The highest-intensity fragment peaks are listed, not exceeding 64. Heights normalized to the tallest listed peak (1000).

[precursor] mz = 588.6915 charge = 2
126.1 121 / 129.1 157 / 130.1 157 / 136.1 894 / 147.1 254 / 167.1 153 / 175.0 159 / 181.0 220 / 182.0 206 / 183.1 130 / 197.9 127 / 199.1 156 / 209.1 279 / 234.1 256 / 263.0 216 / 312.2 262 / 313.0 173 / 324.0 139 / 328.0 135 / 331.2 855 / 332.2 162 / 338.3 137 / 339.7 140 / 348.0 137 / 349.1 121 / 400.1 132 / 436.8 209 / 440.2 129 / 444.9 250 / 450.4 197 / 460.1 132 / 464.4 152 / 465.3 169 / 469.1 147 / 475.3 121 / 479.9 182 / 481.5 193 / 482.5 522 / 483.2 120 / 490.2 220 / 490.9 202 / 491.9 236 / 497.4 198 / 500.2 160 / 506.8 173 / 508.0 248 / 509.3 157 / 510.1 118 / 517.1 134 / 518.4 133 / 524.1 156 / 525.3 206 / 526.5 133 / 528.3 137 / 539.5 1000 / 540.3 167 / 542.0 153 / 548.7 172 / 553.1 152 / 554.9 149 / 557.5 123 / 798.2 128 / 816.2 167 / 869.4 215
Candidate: DM[Oxidation]S[Phospho]DDGEPSK
ID confidence: firm
Modifications: oxidation on M2 and phosphorylation on S3
Theoretical neutral mass: 1175.3690 Da
Mass error: -0.4 ppm
Bond coverage: 5 of 9
Protein: Actin filament-associated protein 1-like 1 (Afap1l1, Q8BZI0)
Residues: 85-94
Taxon: Mus musculus
Stretches of unproven order: D1-M2, S3-G6
Peak assignments: {"539.5": "p-H3PO4^2", "331.2": "y3", "482.5": "y9-H3PO4^2", "234.1": "y2", "147.1": "y1", "263.0": "b2", "816.2": "y8-H3PO4", "129.1": "y1-H2O", "517.1": "y5 or a4", "460.1": "y4"}

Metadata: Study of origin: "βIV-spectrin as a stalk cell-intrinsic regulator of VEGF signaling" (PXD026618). The sample was obtained from Mus musculus. Conditions of this sample: material: endothelial cells; extract: phosphopeptide enrichment, TiO2. Spectra were acquired on Orbitrap Fusion Lumos. Fragment tolerance: 0.5 m/z.